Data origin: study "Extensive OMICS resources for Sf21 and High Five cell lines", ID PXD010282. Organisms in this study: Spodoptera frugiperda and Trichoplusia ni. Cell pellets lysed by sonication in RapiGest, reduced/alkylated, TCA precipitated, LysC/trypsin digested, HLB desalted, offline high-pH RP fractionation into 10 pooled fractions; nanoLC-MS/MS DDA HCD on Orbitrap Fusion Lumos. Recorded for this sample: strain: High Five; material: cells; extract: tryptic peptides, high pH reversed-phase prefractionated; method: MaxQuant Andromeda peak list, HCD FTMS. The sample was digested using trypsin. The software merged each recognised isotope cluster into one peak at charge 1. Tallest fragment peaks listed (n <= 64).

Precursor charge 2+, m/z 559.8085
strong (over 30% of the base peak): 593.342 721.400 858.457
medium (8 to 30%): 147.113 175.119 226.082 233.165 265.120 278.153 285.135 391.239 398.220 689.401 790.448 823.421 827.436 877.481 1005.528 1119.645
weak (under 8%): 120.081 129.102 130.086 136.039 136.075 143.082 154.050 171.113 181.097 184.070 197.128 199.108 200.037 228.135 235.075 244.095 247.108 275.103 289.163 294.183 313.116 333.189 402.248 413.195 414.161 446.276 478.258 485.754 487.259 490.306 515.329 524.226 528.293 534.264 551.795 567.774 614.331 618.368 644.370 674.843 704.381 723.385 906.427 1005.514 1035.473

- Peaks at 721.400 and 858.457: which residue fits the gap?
  The gap is 137.057, which matches histidine (H), residue mass 137.059.

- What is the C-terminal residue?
  R = arginine.

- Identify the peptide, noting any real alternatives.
  IFHQFLASR [firm]

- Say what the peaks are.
  175.12 = y1, 333.19 = y3, 446.28 = y4, 593.34 = y5, 721.40 = y6, 858.46 = y7, 1005.53 = y8, 398.22 = b3, 233.17 = a2, 285.14 = int(FH), 413.20 = int(FHQ), 120.08 = F immonium

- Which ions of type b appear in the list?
  b3.

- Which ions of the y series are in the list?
  y1, y3, y4, y5, y6, y7 and y8.

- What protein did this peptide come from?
  Gamma-tubulin complex component 3 homolog isoform X1 (LOC113492718, A0A7E5VCX4, Trichoplusia ni), residues 752 to 760.